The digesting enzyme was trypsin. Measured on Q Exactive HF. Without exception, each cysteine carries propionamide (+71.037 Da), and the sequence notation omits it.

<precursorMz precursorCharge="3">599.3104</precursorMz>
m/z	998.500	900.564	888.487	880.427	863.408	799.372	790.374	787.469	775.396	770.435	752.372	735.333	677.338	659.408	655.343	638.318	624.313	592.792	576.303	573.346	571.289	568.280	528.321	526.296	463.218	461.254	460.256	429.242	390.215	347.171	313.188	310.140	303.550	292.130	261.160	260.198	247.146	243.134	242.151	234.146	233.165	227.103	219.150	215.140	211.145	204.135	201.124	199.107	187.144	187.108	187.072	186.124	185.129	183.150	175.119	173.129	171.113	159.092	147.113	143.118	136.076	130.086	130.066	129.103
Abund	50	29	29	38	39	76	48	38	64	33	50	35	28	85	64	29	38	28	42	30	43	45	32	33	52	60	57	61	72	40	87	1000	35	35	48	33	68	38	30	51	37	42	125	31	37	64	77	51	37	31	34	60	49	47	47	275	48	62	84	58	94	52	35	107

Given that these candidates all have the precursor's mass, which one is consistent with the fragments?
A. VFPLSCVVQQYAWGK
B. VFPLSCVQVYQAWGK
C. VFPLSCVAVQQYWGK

Final answer: A, VFPLSCVVQQYAWGK.

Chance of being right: 0.99
Annotation: y1-H2O 129.103; y1-NH3 130.086; imm(Y) 136.076; y1 147.113; imm(W) 159.092; y2-H2O 186.124; y2-NH3 187.108; y2 204.135; a2 219.150; b2 247.146; y3 390.215; y4 461.254; b5-H2O 526.296; PLSCV internal 571.289; y5 624.313; y6 752.372; y13++ 775.396; y7-NH3 863.408; y7 880.427